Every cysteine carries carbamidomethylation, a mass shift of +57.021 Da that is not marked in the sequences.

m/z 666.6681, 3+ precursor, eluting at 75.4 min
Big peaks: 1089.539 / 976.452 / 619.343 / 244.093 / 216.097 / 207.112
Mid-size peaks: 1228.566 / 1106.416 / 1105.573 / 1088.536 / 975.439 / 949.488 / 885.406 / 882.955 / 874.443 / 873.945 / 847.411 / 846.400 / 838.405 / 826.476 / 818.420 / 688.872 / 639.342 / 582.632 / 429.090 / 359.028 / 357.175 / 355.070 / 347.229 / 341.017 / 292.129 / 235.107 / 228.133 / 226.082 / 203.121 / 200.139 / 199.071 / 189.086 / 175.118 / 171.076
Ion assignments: 619.343 (y5) | 949.488 (y8 +SKD) | 639.342 (y11(2+) +SLQ) | 688.872 (y12(2+) +V) | 818.420 (y14(2+) +CV) | 235.107 (b2 +AY) | 873.945 (y15-17(2+)) | 207.112 (a2) | 874.443 (y15-17(2+) M+1)
Suggested sequence: AYQCVVSLQSKDPDFIK (fairly high, 90%)
Modifications: only the fixed ones
Elemental formula: C89H140N22O28S
Calculated monoisotopic mass: 1996.9928 Da
Error: -5.2 ppm
Backbone bonds with an ion: 6 of 16
Precursor neutral mass: 1996.982 Da

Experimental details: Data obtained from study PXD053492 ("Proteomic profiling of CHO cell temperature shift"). Sample species: Cricetulus griseus. Sample details: strain: CHO-K1 (monoclonal antibody producing); material: cells; medium: SFM-II; treatment: 37 °C (no shift). Enzyme used for proteolysis: trypsin. Tandem mass spectra were obtained on Orbitrap Eclipse by means of HCD fragmentation.